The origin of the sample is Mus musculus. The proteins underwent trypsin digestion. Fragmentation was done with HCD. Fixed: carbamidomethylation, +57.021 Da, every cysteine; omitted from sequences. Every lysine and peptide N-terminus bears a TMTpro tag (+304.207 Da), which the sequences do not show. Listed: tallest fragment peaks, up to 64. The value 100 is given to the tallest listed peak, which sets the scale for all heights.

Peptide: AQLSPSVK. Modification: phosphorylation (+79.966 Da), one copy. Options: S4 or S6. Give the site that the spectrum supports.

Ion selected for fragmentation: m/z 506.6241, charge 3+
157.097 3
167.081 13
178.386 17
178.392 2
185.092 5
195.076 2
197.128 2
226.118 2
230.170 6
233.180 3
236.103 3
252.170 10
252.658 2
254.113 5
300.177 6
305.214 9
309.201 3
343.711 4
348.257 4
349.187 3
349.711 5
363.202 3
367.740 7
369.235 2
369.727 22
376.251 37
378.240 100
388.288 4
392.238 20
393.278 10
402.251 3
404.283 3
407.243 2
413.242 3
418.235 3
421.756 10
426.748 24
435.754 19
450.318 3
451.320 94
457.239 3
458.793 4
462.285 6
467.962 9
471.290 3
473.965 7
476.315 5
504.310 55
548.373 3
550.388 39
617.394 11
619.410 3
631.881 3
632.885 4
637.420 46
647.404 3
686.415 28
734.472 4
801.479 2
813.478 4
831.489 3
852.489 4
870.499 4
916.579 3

Localized to S4: AQLS[Phospho]PSVK. S4, not S6, is consistent with y4^2 at 367.740, y3 at 637.420 and y4 at 734.472.

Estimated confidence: 99%
Fragment assignments: 451.32 (y1 +K) | 550.39 (y2 +V) | 637.42 (y3 +S) | 734.47 (y4 +P) | 367.74 (y4^2) | 376.25 (b1 +A) | 504.31 (b2 +Q) | 617.39 (b3 +L) | 619.41 (y3-18) | 402.25 (y5-98^2) | 916.58 (y6-98) | 458.79 (y6-98^2) | 686.42 (b4-98) | 870.50 (b6-98) | 348.26 (a1) | 476.32 (a2) | 473.97 (precursor-98^3) | 157.10 (internal PS-28) | 167.08 (internal PS-18) | 185.09 (internal PS) | 305.21 (intact tag)